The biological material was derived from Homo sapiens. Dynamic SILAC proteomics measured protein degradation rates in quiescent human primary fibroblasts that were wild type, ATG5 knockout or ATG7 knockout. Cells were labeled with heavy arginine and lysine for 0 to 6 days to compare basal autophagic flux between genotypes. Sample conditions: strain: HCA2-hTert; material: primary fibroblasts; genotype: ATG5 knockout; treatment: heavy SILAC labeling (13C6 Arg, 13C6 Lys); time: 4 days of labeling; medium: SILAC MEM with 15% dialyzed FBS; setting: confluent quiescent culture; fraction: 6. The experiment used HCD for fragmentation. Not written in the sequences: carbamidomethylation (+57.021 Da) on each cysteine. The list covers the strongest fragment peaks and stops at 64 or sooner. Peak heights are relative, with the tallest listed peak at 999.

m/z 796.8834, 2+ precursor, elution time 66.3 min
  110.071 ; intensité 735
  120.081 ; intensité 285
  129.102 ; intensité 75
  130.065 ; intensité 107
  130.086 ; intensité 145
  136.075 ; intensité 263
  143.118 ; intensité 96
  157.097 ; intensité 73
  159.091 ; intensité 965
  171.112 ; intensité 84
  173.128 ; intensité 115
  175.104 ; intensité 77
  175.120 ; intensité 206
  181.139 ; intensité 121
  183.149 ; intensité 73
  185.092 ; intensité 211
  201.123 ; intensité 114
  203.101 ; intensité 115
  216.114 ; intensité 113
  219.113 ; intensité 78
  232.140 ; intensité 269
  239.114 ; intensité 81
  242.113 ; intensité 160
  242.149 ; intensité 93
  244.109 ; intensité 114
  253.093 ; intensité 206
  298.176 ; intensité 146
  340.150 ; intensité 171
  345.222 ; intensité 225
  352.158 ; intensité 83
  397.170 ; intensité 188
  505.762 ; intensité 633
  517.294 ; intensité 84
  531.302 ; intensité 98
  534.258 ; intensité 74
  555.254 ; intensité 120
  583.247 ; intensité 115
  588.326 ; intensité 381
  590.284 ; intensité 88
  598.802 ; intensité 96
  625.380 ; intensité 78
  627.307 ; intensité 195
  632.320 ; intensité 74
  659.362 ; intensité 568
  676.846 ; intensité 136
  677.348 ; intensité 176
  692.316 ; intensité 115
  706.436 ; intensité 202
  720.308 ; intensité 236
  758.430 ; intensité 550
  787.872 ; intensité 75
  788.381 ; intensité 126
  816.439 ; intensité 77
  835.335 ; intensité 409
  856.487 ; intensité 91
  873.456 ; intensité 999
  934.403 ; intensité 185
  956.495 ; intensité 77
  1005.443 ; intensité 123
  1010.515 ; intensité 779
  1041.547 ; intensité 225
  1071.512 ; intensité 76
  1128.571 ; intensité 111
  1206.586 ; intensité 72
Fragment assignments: y8+ at 873.456 | imm W at 159.091 | y9+ at 1010.515 | imm H at 110.071 | y9++ at 505.762 | y6+ at 659.362 | y7+ at 758.430 | b7+ at 835.335 | y5+ at 588.326 | y2+ at 232.140 | b6+ at 720.308 | y3+ at 345.222 | y1+ at 175.120 | internal HD at 253.093 | y11++ at 627.307 | b4+ at 397.170 | b8+ at 934.403 | y12++ iso1 at 677.348 | b3+ at 340.150 | y12++ at 676.846 | parent-H2O++ iso1 at 788.381 | b9+ at 1005.443 | a5+ at 555.254 | b5+ at 583.247 | a6+ at 692.316 | internal GW at 244.109 | internal GW-CO at 216.114 | y4+ at 531.302 | y10++ at 598.802 | internal VA-CO at 143.118 | y10-NH3++ at 590.284 | internal VA at 171.112 | internal HDV at 352.158 | internal VG-CO at 129.102 | parent-H2O++ at 787.872 | internal VG at 157.097
What it could be:
- [Gln->pyro-Glu]-QEVGWHDVAGWLGR (99%)
Mods: cyclisation to pyroglutamate on the N-terminus
Calculated monoisotopic mass: 1591.7532 Da
Observed mass: 1591.752 Da